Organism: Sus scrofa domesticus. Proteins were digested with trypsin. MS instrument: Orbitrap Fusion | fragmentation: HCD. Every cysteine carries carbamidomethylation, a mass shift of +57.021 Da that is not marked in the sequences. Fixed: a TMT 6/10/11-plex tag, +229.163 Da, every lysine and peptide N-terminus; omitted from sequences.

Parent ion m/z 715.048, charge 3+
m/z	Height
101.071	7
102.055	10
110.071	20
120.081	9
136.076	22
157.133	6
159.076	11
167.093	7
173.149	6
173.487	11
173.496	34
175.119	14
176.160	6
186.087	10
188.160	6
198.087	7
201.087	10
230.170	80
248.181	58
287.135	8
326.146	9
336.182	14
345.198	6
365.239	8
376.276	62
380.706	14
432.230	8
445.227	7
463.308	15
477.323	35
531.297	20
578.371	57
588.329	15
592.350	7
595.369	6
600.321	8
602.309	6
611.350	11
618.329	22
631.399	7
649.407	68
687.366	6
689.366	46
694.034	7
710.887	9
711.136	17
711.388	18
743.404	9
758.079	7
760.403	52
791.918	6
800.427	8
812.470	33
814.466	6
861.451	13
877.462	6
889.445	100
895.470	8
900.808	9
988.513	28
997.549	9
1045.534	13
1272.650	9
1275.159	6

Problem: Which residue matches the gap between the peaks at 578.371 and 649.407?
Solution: That is a gap of 71.036, so it matches alanine (A) (residue mass 71.037).

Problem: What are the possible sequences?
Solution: DSVSAAEVGTGQYATTK
Match probability: 99%

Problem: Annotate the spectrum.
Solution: {"101.07": "immonium Q", "102.06": "immonium E", "136.08": "immonium Y", "159.08": "internal-SA", "186.09": "internal-GQ", "201.09": "internal-AE", "230.17": "intact tag", "287.14": "internal-TGQ", "345.20": "b1", "376.28": "y1", "432.23": "b2", "477.32": "y2", "531.30": "b3", "578.37": "y3", "600.32": "b4-H2O", "618.33": "b4", "631.40": "y4-H2O", "649.41": "y4", "689.37": "b5", "760.40": "b6", "812.47": "y5", "861.45": "a7", "889.45": "b7", "988.51": "b8", "997.55": "y7", "1045.53": "b9"}